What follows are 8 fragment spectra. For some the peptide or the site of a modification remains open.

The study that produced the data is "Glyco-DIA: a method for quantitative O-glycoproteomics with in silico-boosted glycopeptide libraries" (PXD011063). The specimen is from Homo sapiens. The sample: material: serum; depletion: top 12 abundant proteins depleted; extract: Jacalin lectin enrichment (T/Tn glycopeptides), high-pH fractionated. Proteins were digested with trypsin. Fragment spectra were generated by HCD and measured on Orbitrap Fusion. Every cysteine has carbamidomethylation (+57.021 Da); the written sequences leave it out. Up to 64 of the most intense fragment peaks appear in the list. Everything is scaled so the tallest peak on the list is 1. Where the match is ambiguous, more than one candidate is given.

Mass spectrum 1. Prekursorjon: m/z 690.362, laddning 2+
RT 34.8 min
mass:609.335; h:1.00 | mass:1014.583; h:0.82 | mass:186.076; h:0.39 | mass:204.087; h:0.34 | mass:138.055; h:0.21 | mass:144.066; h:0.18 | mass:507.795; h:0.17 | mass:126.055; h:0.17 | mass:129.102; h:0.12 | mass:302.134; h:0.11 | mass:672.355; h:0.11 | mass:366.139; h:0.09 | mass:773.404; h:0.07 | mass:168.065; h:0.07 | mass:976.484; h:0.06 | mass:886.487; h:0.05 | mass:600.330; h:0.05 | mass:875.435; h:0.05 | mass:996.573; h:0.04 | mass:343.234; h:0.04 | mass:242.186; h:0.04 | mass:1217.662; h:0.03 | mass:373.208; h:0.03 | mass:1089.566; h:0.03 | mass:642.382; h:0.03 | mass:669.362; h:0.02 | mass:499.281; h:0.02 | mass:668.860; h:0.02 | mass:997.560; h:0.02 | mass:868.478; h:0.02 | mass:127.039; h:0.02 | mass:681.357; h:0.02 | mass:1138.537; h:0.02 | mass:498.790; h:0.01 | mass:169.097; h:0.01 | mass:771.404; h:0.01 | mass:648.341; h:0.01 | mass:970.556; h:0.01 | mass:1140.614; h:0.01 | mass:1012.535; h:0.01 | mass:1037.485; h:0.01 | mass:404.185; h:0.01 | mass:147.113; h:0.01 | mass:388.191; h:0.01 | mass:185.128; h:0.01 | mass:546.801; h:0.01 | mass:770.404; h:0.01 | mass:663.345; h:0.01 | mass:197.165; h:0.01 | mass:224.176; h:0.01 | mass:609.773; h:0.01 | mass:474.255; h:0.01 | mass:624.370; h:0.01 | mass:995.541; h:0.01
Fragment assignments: 147.113 y(1) +K, 373.208 y(3) +PE, 474.255 y(4) +T, 672.355 y(6) +PT, 773.404 y(7) +T, 886.487 y(8) +L, 242.186 b(2) +KL, 343.234 b(3) +T, 642.382 b(6) +PTT, 868.478 b(8) +PE, 129.102 y(1)-H2O, 224.176 b(2)-H2O, 624.370 b(6)-H2O, 138.055 HexNAc fragment oxonium, 144.066 HexNAc fragment oxonium, 168.065 HexNAc-2H2O oxonium, 186.076 HexNAc-H2O oxonium, 204.087 HexNAc oxonium, 366.139 HexHexNAc oxonium, 507.795 Y0++, 609.335 Y1++, 1014.583 Y0, 1217.662 Y1
Proposed sequence: KLTPTTPEK, carrying O-linked sugar of composition HexNAc1Hex1 (+365.132 Da) at an undetermined site
Posterior probability: 90%

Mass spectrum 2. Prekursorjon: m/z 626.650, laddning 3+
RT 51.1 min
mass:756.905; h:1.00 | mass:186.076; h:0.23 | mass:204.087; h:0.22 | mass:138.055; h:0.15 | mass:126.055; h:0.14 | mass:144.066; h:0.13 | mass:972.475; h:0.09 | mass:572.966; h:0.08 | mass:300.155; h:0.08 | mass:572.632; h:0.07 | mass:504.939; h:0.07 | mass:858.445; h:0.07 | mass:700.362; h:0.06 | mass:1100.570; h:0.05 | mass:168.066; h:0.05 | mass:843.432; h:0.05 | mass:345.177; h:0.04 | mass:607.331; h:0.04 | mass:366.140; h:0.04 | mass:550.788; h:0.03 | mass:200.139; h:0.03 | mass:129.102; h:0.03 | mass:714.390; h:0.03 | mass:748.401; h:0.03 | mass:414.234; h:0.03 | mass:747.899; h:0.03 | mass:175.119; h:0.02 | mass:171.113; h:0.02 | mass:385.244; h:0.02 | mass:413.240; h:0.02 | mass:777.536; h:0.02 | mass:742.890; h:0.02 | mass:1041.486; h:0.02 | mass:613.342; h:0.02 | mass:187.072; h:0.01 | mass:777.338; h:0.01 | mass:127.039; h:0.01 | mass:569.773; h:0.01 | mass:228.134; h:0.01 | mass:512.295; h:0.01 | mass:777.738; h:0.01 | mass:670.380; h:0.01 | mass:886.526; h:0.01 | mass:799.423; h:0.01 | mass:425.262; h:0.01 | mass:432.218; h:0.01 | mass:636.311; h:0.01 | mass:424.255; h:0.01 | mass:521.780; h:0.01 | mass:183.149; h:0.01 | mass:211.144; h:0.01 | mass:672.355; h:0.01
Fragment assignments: 175.119 y(1) +R, 425.262 y(3) +HL, 512.295 y(4) +S, 613.342 y(5) +T, 714.390 y(6) +T, 843.432 y(7) +E, 972.475 y(8) +E, 1100.570 y(9) +K, 550.788 y(9)++, 607.331 y(10)++ +I, 700.362 y(12)++ +GE, 171.113 b(2) +IG, 300.155 b(3) +E, 413.240 b(4) +I, 670.380 b(6) +KE, 799.423 b(7) +E, 385.244 a(4), 138.055 HexNAc fragment oxonium, 144.066 HexNAc fragment oxonium, 168.066 HexNAc-2H2O oxonium, 186.076 HexNAc-H2O oxonium, 204.087 HexNAc oxonium, 366.140 HexHexNAc oxonium, 504.939 Y0+++, 572.632 Y1+++, 756.905 Y0++, 858.445 Y1++, 187.072 int GE, 572.966 Y1+++ isotope
Proposed sequence: IGEIKEETTSHLR plus O-linked sugar of composition HexNAc1Hex1 (+365.132 Da), site not determined
Posterior probability: 90%

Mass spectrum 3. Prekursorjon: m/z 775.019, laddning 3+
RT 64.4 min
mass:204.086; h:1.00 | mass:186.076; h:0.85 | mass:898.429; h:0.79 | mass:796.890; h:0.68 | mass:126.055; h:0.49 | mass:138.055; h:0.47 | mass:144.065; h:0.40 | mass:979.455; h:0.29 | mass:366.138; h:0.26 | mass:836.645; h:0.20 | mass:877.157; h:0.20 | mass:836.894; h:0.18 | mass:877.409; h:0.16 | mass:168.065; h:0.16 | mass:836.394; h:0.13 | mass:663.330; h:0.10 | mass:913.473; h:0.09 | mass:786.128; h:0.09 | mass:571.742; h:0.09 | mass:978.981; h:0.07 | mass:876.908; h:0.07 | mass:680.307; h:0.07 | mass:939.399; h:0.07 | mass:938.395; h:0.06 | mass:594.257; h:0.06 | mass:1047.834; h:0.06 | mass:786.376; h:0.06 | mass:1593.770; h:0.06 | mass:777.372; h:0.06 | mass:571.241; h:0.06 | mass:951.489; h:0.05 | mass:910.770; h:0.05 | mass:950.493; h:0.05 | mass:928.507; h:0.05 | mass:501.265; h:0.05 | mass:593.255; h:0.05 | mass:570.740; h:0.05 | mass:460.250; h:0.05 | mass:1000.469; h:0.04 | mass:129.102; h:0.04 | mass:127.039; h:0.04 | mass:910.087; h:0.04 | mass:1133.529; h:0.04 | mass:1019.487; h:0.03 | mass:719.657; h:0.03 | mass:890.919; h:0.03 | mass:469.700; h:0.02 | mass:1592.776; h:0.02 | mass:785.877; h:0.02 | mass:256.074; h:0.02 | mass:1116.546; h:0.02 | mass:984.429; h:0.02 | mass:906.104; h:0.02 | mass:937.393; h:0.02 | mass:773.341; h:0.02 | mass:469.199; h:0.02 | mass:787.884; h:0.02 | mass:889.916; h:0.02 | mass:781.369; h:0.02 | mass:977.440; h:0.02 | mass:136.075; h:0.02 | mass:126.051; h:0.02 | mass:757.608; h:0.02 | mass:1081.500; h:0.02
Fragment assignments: no ion series assigned
Proposed sequence: no peptide assigned

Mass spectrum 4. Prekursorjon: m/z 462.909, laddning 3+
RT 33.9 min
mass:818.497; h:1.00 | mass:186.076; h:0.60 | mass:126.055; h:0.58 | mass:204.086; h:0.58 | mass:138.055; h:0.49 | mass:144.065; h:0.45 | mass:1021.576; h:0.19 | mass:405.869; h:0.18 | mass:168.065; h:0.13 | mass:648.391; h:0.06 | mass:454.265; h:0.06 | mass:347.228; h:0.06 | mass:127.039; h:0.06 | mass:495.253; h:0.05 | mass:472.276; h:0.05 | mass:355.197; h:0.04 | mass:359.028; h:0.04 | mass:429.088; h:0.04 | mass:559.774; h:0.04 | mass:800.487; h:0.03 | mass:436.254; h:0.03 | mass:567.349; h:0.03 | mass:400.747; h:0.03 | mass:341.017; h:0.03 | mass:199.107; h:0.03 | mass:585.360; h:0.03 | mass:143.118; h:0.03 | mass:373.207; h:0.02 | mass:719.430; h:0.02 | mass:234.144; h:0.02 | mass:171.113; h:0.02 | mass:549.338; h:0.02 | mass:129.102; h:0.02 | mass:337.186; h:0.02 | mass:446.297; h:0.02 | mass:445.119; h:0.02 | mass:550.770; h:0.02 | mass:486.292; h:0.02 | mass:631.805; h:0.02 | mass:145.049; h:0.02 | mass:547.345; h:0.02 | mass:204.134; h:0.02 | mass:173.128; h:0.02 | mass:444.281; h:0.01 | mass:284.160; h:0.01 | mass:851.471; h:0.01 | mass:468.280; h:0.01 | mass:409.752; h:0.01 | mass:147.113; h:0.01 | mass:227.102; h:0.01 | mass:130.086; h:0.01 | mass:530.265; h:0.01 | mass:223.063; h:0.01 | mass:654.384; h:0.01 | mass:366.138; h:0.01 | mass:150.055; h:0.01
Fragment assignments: 147.113 y(1) +K, 234.144 y(2) +S, 347.228 y(3) +I, 446.297 y(4) +V, 547.345 y(5) +T, 648.391 y(6) +T, 719.430 y(7) +A, 171.113 b(2) +VA, 373.207 b(4) +TT, 472.276 b(5) +V, 585.360 b(6) +I, 129.102 y(1)-H2O, 130.086 y(1)-NH3, 355.197 b(4)-H2O, 454.265 b(5)-H2O, 567.349 b(6)-H2O, 654.384 b(7)-H2O, 143.118 a(2), 444.281 a(5), 138.055 HexNAc fragment oxonium, 144.065 HexNAc fragment oxonium, 168.065 HexNAc-2H2O oxonium, 186.076 HexNAc-H2O oxonium, 204.086 HexNAc oxonium, 366.138 HexHexNAc oxonium, 409.752 Y0++, 818.497 Y0, 1021.576 Y1
Proposed sequence: VATTVISK with O-linked sugar of composition HexNAc2Hex1 (+568.212 Da); the site is not settled
Posterior probability: 90%

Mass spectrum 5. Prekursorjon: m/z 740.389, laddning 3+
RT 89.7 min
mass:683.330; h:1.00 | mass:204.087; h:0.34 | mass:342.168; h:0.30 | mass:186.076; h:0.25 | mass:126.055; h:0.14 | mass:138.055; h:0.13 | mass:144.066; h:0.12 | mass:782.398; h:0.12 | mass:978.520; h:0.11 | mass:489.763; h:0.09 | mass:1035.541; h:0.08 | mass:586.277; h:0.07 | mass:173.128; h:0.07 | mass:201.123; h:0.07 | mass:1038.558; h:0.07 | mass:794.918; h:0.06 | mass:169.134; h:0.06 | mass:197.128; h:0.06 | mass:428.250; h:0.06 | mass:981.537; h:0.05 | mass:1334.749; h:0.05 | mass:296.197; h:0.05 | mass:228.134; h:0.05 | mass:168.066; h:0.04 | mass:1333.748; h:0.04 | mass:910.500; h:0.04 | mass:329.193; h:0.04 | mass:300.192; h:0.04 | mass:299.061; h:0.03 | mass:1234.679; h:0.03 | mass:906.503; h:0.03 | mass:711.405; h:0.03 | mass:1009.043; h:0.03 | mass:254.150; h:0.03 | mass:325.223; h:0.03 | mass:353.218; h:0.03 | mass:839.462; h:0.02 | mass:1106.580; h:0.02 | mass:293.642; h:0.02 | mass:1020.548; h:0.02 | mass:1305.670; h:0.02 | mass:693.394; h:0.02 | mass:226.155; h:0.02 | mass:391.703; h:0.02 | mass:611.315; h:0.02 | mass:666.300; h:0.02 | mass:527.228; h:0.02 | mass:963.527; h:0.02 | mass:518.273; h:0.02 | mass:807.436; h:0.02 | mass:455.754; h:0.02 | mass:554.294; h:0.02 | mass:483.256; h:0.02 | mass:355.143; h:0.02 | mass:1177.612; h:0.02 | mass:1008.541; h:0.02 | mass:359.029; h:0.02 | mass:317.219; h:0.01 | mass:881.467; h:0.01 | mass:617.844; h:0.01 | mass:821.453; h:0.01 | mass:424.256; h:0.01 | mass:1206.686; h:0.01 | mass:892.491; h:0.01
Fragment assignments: 329.193 y(3) +PGR, 586.277 y(5) +PC, 293.642 y(5)++, 683.330 y(6) +P, 342.168 y(6)++, 782.398 y(7) +V, 391.703 y(7)++, 881.467 y(8) +V, 978.520 y(9) +P, 489.763 y(9)++, 1035.541 y(10) +G, 518.273 y(10)++, 1106.580 y(11) +A, 1177.612 y(12) +A, 1305.670 y(14) +GA, 794.918 y(17)++ +PSV, 201.123 b(2) +TV, 300.192 b(3) +V, 428.250 b(4) +Q, 711.405 b(7) +PSV, 839.462 b(9) +GA, 910.500 b(10) +A, 981.537 b(11) +A, 1038.558 b(12) +G, 1234.679 b(14) +PV, 1333.748 b(15) +V, 666.300 y(6)-NH3, 693.394 b(7)-H2O, 821.453 b(9)-H2O, 892.491 b(10)-H2O, 963.527 b(11)-H2O, 1020.548 b(12)-H2O, 173.128 a(2), 1206.686 a(14), 138.055 HexNAc fragment oxonium, 144.066 HexNAc fragment oxonium, 168.066 HexNAc-2H2O oxonium, 186.076 HexNAc-H2O oxonium, 204.087 HexNAc oxonium, 1008.541 Y0++, 169.134 int PV-CO, 197.128 int PV, 228.134 int VQ, 254.150 int GPV, 296.197 int PVV, 353.218 int GPVV, 355.143 int PPC, 424.256 int VVQP, 483.256 int PSVGAA, 1009.043 Y0++ isotope, 1334.749 b(15) isotope
Proposed sequence: TVVQPSVGAAAGPVVPPCPGR plus O-linked sugar of composition HexNAc1 (+203.079 Da), site not determined
Posterior probability: 90%

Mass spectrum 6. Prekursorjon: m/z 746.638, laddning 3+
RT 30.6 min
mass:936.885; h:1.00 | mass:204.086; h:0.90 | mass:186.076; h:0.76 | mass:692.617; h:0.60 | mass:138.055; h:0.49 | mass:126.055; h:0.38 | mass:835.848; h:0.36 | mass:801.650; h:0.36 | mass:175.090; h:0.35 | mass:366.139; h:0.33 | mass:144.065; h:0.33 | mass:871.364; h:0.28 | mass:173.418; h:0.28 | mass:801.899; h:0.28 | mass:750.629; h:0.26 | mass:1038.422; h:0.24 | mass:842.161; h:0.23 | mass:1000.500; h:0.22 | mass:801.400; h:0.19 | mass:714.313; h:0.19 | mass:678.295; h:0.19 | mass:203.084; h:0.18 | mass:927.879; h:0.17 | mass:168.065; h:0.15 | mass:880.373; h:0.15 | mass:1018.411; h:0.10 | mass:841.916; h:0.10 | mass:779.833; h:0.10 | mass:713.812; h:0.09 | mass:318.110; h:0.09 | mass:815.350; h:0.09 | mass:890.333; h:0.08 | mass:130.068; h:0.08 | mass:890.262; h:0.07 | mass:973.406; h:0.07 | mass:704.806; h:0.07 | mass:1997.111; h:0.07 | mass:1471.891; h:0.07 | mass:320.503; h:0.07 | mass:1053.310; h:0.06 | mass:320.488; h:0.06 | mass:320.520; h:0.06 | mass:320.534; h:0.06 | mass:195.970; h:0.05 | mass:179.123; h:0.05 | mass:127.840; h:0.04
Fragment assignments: no ion series assigned
Proposed sequence: no reliable match

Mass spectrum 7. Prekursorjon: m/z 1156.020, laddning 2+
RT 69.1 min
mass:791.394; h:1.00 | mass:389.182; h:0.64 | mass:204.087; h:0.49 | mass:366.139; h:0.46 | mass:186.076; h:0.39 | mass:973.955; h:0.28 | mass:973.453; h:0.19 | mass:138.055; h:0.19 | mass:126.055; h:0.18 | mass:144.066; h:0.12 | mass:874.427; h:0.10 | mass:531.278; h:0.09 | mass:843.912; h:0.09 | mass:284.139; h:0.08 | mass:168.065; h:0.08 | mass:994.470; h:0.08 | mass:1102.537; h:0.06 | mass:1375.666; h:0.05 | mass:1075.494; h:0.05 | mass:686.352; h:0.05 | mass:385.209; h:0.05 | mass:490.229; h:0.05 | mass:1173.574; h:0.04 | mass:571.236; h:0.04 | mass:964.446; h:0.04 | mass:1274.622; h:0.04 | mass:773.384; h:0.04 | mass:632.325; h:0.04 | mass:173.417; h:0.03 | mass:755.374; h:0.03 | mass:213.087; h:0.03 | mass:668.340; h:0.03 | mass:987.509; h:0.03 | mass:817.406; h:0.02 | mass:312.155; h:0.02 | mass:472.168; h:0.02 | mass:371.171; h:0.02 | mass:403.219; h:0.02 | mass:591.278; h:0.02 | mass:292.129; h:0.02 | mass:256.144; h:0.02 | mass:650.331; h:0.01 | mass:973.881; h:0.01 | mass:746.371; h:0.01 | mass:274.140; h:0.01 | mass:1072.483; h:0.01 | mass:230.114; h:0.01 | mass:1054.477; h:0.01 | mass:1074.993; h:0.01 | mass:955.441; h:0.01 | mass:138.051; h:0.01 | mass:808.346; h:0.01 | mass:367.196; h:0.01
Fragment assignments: 531.278 y(5), 632.325 y(6) +T, 746.371 y(7) +N, 817.406 y(8) +A, 874.427 y(9) +G, 987.509 y(10) +I, 1102.537 y(11) +D, 1173.574 y(12) +A, 1274.622 y(13) +T, 1375.666 y(14) +T, 843.912 y(17)++ +PDV, 472.168 b(5), 571.236 b(6) +V, 1072.483 b(11), 1054.477 b(11)-H2O, 138.055 HexNAc fragment oxonium, 144.066 HexNAc fragment oxonium, 168.065 HexNAc-2H2O oxonium, 186.076 HexNAc-H2O oxonium, 204.087 HexNAc oxonium, 366.139 HexHexNAc oxonium, 973.453 Y0++, 1074.993 Y1++, 213.087 int PD, 274.140 int TTA, 312.155 int PDV, 973.955 Y0++ isotope
Proposed sequence: DGSPDVTTADIGANTPDATK plus O-linked sugar of composition HexNAc1Hex1 (+365.132 Da), site not determined
Posterior probability: 90%

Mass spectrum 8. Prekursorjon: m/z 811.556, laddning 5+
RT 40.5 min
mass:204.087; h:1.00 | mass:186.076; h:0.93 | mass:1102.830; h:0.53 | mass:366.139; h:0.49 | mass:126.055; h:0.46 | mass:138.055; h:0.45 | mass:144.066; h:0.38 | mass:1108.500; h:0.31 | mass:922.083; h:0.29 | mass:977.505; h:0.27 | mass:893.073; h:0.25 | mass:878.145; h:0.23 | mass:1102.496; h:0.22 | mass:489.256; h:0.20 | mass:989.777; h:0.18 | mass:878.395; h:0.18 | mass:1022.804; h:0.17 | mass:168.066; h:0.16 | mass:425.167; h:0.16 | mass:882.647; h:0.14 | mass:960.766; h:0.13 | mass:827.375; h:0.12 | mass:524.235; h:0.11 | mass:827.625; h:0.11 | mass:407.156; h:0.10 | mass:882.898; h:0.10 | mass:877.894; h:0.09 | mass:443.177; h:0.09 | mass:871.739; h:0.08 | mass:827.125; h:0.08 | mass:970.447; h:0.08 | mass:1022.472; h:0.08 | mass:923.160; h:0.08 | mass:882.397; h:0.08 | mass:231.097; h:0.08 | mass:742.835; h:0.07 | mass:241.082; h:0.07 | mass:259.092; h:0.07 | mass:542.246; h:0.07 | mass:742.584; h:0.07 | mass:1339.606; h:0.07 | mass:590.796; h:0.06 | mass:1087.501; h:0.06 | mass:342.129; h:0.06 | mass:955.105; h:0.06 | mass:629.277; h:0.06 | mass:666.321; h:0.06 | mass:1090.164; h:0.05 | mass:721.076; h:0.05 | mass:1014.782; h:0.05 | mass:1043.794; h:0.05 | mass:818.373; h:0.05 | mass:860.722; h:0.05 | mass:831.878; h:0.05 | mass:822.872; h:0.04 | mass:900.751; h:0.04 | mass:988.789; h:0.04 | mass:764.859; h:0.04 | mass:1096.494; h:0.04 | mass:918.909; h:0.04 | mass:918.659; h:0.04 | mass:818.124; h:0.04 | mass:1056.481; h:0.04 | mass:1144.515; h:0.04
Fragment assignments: no ion series assigned
Proposed sequence: unassigned